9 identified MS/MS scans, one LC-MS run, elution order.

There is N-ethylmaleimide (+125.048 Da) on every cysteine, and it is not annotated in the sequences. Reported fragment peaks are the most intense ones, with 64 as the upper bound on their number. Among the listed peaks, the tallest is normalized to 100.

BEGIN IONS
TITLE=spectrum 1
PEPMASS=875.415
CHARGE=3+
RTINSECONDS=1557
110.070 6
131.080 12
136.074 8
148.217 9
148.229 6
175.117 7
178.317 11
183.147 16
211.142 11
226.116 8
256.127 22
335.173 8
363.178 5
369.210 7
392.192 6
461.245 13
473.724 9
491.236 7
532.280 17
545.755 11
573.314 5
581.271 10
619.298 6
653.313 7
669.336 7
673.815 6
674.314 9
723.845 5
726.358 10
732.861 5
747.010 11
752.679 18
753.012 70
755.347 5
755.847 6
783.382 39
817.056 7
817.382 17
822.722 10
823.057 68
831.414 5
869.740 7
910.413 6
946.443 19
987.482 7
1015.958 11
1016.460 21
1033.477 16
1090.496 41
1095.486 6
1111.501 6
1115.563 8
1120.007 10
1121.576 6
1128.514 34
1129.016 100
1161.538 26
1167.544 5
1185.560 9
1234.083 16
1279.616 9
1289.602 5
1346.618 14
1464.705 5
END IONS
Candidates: {"SAPLPQHQQQYGQAGSYGGHASQAR": "confident"}
PTMs: none | Share of listed intensity explained: 55%
Identified fragments: immonium H (110.070), a2+ (131.080), immonium Y (136.074), y1+ (175.117), PL-CO internal (183.147), PL internal (211.142), PQ internal (226.116), b3+ (256.127), y6++ (335.173), PQH internal (363.178), b4+ (369.210), y8++ (392.192), y4+ (461.245), y9++ (473.724), PQHQ internal (491.236), y5+ (532.280), y11++ (545.755), PLPQH internal (573.314), y12++ (581.271), y6+ (669.336), y14++ (673.815), y14++ isotope (674.314), b13-NH3++ (723.845), y7+ (726.358), y15++ (755.347), y15++ isotope (755.847), y8+ (783.382), y23+++ (822.722), precursor-NH3+++ (869.740), y9+ (946.443), b9+ (987.482), y19++ (1015.958), y10-NH3+ (1016.460), y10+ (1033.477), y11+ (1090.496), b10+ (1115.563), y21-NH3++ (1120.007), y21++ (1128.514), y12+ (1161.538), y13+ (1289.602), y14+ (1346.618)

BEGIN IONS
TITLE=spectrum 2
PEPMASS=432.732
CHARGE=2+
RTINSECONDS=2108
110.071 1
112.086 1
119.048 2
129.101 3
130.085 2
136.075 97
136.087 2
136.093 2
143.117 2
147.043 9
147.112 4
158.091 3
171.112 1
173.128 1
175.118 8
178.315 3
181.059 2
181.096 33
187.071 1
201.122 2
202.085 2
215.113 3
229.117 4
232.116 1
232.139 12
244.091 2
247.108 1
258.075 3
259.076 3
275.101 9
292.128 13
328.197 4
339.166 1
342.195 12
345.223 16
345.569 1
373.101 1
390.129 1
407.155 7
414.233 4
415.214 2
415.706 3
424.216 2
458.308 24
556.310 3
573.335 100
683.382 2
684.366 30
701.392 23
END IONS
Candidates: {"YQDIIGR": "confident"}
PTMs: none | Share of listed intensity explained: 82%
Identified fragments: immonium R-NH3 (112.086), immonium Y (136.075), IG-CO internal (143.117), y1-NH3+ (158.091), IG internal (171.112), y1+ (175.118), DI-CO internal (201.122), y2-NH3+ (215.113), DI internal (229.117), y2+ (232.139), QD internal (244.091), b2-NH3+ (275.101), b2+ (292.128), y3-NH3+ (328.197), y6-H2O++ (342.195), y3+ (345.223), b3-NH3+ (390.129), b3+ (407.155), precursor-NH3++ (424.216), y4+ (458.308), y5-NH3+ (556.310), y5+ (573.335), y6-H2O+ (683.382), y6-NH3+ (684.366), y6+ (701.392)

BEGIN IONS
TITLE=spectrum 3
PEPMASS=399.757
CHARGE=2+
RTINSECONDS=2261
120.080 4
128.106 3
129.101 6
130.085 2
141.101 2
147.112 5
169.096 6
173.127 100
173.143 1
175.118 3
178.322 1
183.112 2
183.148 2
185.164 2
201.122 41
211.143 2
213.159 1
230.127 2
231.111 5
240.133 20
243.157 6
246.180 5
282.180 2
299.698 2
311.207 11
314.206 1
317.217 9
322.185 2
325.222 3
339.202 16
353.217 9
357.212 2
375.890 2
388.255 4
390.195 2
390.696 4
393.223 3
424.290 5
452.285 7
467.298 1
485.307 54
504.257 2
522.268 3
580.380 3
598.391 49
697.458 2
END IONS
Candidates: {"TVIPAAVK": "confident"}
PTMs: none | Share of listed intensity explained: 83%
Identified fragments: y1-H2O+ (129.101), y1-NH3+ (130.085), PA-CO internal (141.101), y1+ (147.112), PA internal (169.096), a2+ (173.127), b2-H2O+ (183.112), IP-CO internal (183.148), VI-CO internal (185.164), b2+ (201.122), IP internal (211.143), VI internal (213.159), PAA internal (240.133), y5++ (243.157), y2+ (246.180), IPA internal (282.180), y6++ (299.698), b3+ (314.206), y3+ (317.217), PAAV internal (339.202), IPAA internal (353.217), y4+ (388.255), y5+ (485.307), y6+ (598.391), y7+ (697.458)

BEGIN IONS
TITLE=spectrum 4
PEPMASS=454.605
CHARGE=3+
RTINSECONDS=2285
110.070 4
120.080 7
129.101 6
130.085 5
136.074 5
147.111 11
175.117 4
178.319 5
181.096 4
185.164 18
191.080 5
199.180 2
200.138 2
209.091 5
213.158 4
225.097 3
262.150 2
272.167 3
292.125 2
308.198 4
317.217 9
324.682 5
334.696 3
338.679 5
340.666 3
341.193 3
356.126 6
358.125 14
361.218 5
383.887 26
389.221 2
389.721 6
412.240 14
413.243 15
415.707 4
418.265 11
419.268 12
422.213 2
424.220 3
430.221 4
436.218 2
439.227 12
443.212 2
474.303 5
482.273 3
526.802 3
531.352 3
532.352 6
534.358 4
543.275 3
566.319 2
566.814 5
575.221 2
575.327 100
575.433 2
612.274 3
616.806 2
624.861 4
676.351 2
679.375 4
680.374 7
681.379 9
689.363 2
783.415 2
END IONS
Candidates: {"LVPLRDGHLVSR": "confident"}
PTMs: none | Share of listed intensity explained: 43%
Identified fragments: immonium H (110.070), y1+ (175.117), a2+ (185.164), b2+ (213.158), y2+ (262.150), y6++ (334.696), y3+ (361.218), y10+++ (383.887), y4+ (474.303), PLRD internal (482.273), y9++ (526.802), y10-H2O++ (566.319), y10-NH3++ (566.814), y10++ (575.327), y11++ (624.861), PLRDGH internal (676.351), y7+ (783.415)

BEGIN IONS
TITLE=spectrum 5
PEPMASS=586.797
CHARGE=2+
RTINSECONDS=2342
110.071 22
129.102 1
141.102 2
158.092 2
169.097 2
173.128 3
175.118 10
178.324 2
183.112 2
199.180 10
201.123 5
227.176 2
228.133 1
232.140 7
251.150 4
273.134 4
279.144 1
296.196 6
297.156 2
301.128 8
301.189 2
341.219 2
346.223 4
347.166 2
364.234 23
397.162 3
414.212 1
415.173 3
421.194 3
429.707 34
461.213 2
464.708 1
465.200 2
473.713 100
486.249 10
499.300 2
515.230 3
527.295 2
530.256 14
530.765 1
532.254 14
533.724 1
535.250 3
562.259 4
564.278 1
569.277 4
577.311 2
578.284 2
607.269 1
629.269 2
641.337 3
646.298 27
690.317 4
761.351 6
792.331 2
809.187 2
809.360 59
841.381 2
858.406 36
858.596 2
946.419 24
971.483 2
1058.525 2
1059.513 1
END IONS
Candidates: {"LLHYNPMER": "confident"}
PTMs: none | Share of listed intensity explained: 68%
Identified fragments: immonium H (110.071), y1-NH3+ (158.092), y1+ (175.118), a2+ (199.180), b2+ (227.176), LH internal (251.150), HY-CO internal (273.134), HY internal (301.128), b3-H2O+ (346.223), b3+ (364.234), LHY internal (414.212), HYN internal (415.173), y7-H2O++ (464.708), y7-NH3++ (465.200), y7++ (473.713), a4+ (499.300), y4-NH3+ (515.230), b4+ (527.295), y8++ (530.256), y4+ (532.254), precursor-NH3++ (578.284), y5-NH3+ (629.269), b5+ (641.337), y5+ (646.298), y6-NH3+ (792.331), y6+ (809.360), y7+ (946.419), y8+ (1059.513)

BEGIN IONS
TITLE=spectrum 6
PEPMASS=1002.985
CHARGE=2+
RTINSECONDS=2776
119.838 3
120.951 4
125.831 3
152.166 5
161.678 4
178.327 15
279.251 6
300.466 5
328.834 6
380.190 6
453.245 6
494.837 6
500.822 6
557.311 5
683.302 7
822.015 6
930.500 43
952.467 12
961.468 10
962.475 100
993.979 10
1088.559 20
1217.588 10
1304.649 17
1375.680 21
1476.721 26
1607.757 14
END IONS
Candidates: {"TPGAAMTASESAPTGLAASTGR": "probable"}
PTMs: none | Share of listed intensity explained: 45%
Identified fragments: b5-H2O+ (380.190), y10+ (930.500), y21++ (952.467), precursor-H2O++ (993.979), y12+ (1088.559), y14+ (1304.649), y15+ (1375.680), y16+ (1476.721), y17+ (1607.757)

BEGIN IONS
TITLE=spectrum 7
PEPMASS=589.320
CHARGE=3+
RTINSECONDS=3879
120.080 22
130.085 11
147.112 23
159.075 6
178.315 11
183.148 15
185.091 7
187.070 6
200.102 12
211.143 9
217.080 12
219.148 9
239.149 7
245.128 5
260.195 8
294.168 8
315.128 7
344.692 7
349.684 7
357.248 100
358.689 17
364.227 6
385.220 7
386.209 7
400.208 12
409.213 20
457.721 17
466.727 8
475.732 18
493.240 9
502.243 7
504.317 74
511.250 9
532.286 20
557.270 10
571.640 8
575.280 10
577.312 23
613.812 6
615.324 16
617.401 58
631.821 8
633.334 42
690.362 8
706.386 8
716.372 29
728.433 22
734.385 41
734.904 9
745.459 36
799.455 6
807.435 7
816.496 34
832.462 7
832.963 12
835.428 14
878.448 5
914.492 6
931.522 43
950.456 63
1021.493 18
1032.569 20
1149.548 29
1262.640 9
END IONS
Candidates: {"VREFTTTDAQLFPIK": "confident"}
PTMs: none | Share of listed intensity explained: 83%
Identified fragments: b2-NH3++ (120.080), y1-NH3+ (130.085), y1+ (147.112), DA-CO internal (159.075), PI-CO internal (183.148), DA internal (187.070), AQ internal (200.102), PI internal (211.143), TD internal (217.080), b2-NH3+ (239.149), FP internal (245.128), y2+ (260.195), DAQ internal (315.128), y3+ (357.248), b6-H2O++ (358.689), b3+ (385.220), b7-H2O++ (409.213), b8-H2O++ (466.727), b8++ (475.732), b9-H2O++ (502.243), y4+ (504.317), b9++ (511.250), b4+ (532.286), b10++ (575.280), b5-H2O+ (615.324), y5+ (617.401), b11++ (631.821), b5+ (633.334), a6+ (706.386), b6-H2O+ (716.372), y6-NH3+ (728.433), b6+ (734.385), y6+ (745.459), a7+ (807.435), y7+ (816.496), b7+ (835.428), y8-NH3+ (914.492), y8+ (931.522), b8+ (950.456), b9+ (1021.493), y9+ (1032.569), b10+ (1149.548), b11+ (1262.640)

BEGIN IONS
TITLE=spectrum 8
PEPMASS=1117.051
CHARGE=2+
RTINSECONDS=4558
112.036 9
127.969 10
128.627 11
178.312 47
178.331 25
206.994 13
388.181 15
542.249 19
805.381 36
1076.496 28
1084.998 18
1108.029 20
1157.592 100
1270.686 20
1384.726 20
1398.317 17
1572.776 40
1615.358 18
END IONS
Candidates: {"ASSAATATGMNLPAALGQAGDMVK": "probable"}
PTMs: none | Share of listed intensity explained: 64%
Identified fragments: b5+ (388.181), b7-H2O+ (542.249), y8+ (805.381), b12+ (1076.496), precursor-H2O++ (1108.029), y12+ (1157.592), y13+ (1270.686), y14+ (1384.726), y16+ (1572.776)

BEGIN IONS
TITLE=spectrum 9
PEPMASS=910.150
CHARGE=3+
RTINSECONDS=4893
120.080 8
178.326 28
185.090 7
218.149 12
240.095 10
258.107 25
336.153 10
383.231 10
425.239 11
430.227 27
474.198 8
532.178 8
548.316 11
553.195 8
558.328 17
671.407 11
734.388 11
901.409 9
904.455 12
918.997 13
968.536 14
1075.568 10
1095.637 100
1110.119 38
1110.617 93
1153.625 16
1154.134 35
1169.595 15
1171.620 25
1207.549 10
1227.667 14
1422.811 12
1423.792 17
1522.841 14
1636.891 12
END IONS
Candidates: {"SSTFSPSVVSIDVNNVPVVEIKPDAK": "probable"}
PTMs: none | Share of listed intensity explained: 69%
Identified fragments: immonium F (120.080), SP internal (185.090), y2+ (218.149), b3-H2O+ (258.107), STF internal (336.153), PVVE internal (425.239), y4+ (430.227), y10++ (548.316), y5+ (558.328), y6+ (671.407), y17++ (918.997), y18++ (968.536), y10+ (1095.637), y21++ (1110.119), y21++ isotope (1110.617), y22++ (1153.625), y22++ isotope (1154.134), y13+ (1422.811), y15+ (1636.891)

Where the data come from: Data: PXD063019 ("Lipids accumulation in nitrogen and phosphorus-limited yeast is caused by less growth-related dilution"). Species listed for the study: Yarrowia lipolytica and Rhodotorula toruloides. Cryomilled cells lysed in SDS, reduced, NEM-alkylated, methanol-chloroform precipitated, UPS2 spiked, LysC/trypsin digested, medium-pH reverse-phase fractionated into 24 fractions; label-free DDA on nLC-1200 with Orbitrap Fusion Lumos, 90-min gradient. The sample: strain: IFO0880; material: cells; method: label-free data-dependent acquisition, Orbitrap Fusion Lumos. Cleaved with trypsin. Fragmentation method: HCD.